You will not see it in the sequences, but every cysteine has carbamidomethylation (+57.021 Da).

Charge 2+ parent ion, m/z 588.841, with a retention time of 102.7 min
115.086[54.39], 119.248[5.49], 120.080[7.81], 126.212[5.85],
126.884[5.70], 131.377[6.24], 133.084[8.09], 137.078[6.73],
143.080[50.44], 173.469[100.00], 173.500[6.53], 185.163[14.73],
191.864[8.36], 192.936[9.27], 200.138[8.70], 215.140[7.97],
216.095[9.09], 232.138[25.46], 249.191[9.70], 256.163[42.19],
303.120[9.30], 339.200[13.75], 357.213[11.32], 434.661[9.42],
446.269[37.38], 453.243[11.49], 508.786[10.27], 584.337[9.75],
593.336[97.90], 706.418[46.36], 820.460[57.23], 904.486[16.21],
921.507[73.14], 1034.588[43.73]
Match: (carb)-VLTNIFTIGR
Confidence: probable, 85%
Alternative assignments: none
Modified residues: carbamylation on the N-terminus
Monoisotopic mass: 1175.6663 Da
Explained intensity: 72%
Bonds covered: 7 of 9
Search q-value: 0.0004
Protein: Fatty acid binding 1 (ROHU_019238, A0A498NEM5)
Residues: 58-67
Precursor neutral mass: 1175.667 Da
Stretches of unproven order: T7-I8, G9-R10
Peak labels: 115.086 = a1; 120.080 = imm(F); 143.080 = b1; 216.095 = TN internal; 232.138 = y2; 256.163 = b2; 339.200 = b3-H2O; 357.213 = b3; 446.269 = y4; 453.243 = b4-H2O; 584.337 = b5; 593.336 = y5; 706.418 = y6; 820.460 = y7; 904.486 = y8-NH3; 921.507 = y8; 1034.588 = y9

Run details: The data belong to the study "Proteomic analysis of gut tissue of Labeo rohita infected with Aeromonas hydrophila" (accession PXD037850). Species of origin: Labeo rohita. The peptides come from proteins digested with trypsin. Fragmentation by HCD; spectra measured on Orbitrap Fusion.